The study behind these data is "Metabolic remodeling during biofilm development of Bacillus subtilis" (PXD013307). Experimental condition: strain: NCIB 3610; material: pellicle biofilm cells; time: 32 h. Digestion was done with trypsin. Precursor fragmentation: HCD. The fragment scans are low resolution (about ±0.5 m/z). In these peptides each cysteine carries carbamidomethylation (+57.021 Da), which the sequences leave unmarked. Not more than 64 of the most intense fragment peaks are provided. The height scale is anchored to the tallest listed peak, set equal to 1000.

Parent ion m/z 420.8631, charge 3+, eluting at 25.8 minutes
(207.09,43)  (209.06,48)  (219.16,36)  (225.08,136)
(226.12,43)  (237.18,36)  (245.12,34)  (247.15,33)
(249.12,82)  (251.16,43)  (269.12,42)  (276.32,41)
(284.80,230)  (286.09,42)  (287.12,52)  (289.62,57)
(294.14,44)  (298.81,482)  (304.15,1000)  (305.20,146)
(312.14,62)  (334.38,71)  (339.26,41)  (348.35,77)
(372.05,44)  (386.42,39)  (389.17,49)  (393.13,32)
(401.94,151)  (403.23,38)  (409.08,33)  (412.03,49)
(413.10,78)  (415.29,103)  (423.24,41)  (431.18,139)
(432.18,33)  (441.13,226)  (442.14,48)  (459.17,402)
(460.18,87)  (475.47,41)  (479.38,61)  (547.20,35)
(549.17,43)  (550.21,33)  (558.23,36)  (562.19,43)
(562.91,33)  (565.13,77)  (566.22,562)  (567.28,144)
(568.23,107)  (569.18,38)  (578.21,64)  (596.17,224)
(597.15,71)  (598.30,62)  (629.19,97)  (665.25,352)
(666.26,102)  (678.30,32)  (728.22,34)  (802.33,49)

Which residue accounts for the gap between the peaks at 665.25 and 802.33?
The residue mass of histidine (H) is 137.06, which matches the gap of 137.08.

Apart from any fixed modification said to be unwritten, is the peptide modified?
No, there is none to report.

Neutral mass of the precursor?
The m/z less the proton mass (1.00728), all multiplied by 3, is 1259.567 Da.

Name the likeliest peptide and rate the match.
* HSSFHVFDER (99%)

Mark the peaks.
304.15 [y2], 566.22 [y4], 665.25 [y5], 802.33 [y6], 401.94 [y6^2], 562.19 [y9^2], 225.08 [b2], 312.14 [b3], 459.17 [b4], 596.17 [b5], 298.81 [b5^2], 286.09 [y2-H2O], 287.12 [y2-NH3], 549.17 [y4-NH3], 207.09 [b2-H2O], 441.13 [b4-H2O], 431.18 [a4], 442.14 [b4-H2O+i], 460.18 [b4+i], 567.28 [y4+i], 597.15 [b5+i], 666.26 [y5+i]

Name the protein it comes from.
Polyketide synthase PksJ (pksJ, P40806), residues 4791 to 4800.

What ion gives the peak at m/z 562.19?
Ion y9^2 is the peak at m/z 562.19: the last 9 residues (SSFHVFDER), charge 2+.

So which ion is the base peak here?
The signal at m/z 304.15 is annotated y2: the last 2 residues (ER), charge 1+.

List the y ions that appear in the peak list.
y2, y4, y5, y6 and y9.